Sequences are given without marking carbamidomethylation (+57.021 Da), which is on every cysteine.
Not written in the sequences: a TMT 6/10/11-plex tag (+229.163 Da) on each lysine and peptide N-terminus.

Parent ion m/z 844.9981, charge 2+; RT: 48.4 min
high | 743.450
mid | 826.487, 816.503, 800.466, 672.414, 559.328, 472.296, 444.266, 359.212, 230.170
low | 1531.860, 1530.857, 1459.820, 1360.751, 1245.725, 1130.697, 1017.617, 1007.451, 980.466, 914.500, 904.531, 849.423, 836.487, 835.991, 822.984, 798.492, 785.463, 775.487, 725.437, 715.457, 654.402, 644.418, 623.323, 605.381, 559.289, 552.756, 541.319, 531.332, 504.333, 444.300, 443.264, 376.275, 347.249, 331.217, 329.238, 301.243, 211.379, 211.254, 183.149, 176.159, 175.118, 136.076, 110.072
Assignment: VN[Deamidated]DILEGLTQK
Reliability: 99%
Modified residues: deamidation on N2
Molecular formula: C69[13C]8H131N15[15N]2O24
Mass error: +3.2 ppm
Intensity explained: 29%
Backbone bonds with an ion: 9 of 10
Protein match: Alcohol dehydrogenase (DQK91_04400, A0A6P1ZLB7)
Location: 33-43
Residues the ladder does not order: G7-L8
Ions assigned: cleaved tag 230.170 | a1 301.243 | b1 329.238 | y1 376.275 | b2 444.266 | y2 504.333 | b3 559.289 | y3 605.381 | y5 775.487 | b5 785.463 | p-H2O++ 835.991 | p-NH3++ 836.487 | y6 904.531 | b6 914.500 | y7 1017.617 | y8 1130.697 | y9 1245.725 | y10 1360.751

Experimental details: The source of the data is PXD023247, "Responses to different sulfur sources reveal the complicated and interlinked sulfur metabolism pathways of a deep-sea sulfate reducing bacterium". Organism(s): Oceanidesulfovibrio marinus. The sample: run type: fraction series; strain: CS1; material: cells. Digestion was done with trypsin. Spectra were acquired by HCD fragmentation; the instrument was Q Exactive Plus.